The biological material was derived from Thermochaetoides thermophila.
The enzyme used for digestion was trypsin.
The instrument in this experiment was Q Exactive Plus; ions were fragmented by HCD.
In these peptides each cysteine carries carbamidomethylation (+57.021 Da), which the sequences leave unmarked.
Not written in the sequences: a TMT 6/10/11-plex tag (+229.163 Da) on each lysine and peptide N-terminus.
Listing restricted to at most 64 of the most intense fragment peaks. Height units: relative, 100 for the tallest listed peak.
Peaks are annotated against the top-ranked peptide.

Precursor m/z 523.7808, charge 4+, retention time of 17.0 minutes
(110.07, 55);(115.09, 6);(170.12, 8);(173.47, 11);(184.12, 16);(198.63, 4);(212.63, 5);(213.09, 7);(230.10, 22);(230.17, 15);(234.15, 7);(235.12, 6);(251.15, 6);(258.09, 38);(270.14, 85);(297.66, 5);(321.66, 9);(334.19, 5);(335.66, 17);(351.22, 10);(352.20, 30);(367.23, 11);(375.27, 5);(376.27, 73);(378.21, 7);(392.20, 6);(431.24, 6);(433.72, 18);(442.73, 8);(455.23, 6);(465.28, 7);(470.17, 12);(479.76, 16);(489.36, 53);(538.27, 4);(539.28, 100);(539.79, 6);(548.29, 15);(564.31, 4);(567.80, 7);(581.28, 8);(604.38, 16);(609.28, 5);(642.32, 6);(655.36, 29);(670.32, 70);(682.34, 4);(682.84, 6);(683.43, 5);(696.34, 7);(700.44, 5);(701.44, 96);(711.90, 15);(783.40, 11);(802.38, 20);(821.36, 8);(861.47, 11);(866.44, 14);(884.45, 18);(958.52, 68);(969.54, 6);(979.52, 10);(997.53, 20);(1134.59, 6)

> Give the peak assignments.
376.27 is y1 +K | 489.36 is y2 +I | 604.38 is y3 +D | 701.44 is y4 +P | 351.22 is y4++ | 861.47 is y5 +C | 431.24 is y5++ | 958.52 is y6 +P | 479.76 is y6++ | 548.29 is y7++ +H | 655.36 is y9++ +TI | 711.90 is y10++ +I | 367.23 is b1 +H | 184.12 is b1++ | 212.63 is b2++ +G | 539.28 is b3 +D | 270.14 is b3++ | 670.32 is b4 +M | 335.66 is b4++ | 783.40 is b5 +I | 392.20 is b5++ | 884.45 is b6 +T | 442.73 is b6++ | 997.53 is b7 +I | 1134.59 is b8 +H | 567.80 is b8++ | 696.34 is b10++ +PC | 802.38 is b12++ +PD | 683.43 is y4-H2O | 866.44 is b6-H2O | 433.72 is b6-H2O++ | 979.52 is b7-H2O | 642.32 is a4 | 969.54 is a7 | 213.09 is int(PD) | 230.10 is int(PC-CO) | 235.12 is int(HP) | 251.15 is int(IH) | 258.09 is int(PC) | 334.19 is int(TIH-H2O) | 352.20 is int(TIH) | 465.28 is int(ITIH) | 470.17 is int(PCPD) | 110.07 is Imm-H | 230.17 is whole tag

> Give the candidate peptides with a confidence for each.
HGDMITIHPCPDIK
Certainty: 99%

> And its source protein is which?
Putative cell division control protein (CTHT_0027280, G0S6Y2, Chaetomium thermophilum), residues 112 to 125.

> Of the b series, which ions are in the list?
b1, b2, b3, b4, b5, b6, b7, b8, b10 and b12.

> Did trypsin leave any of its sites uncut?
No, none.

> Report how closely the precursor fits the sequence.
The deviation from the calculated m/z of 523.7826 is -3.3 ppm.